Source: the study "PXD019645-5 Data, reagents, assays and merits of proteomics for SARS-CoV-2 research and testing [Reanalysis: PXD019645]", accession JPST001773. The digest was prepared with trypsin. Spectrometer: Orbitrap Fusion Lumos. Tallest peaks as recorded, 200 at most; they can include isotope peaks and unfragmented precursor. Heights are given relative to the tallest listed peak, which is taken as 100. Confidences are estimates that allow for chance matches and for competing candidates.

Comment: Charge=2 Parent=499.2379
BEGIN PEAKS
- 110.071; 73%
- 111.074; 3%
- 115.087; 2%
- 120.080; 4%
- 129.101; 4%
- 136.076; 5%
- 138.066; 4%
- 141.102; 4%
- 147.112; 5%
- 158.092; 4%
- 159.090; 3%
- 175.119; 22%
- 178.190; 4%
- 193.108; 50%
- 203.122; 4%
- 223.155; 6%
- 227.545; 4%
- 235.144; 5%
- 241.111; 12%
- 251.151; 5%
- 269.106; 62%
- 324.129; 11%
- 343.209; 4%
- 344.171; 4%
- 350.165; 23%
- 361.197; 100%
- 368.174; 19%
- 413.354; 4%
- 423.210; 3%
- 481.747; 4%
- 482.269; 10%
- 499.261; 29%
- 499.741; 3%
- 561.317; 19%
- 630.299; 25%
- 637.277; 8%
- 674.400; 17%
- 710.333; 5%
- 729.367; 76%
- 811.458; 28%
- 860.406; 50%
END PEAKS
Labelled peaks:
y1 +R 175.119
y2 +W 361.197
y5 +GPD 630.299
y6 +V 729.367
y7 +M 860.406
b2 +HM 269.106
b3 +V 368.174
b6 +GPD 637.277
y1-17 158.092
y2-17 344.171
b3-18 350.165
a2 241.111
imm. H 110.071
imm. W 159.090
imm. H M+1 111.074
Peptide matches:
  HMVGPDWR (0.99)
Calculated monoisotopic mass: 996.4600 Da | Cleavages seen: 5 of 7 | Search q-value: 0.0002 | Observed mass: 996.461 Da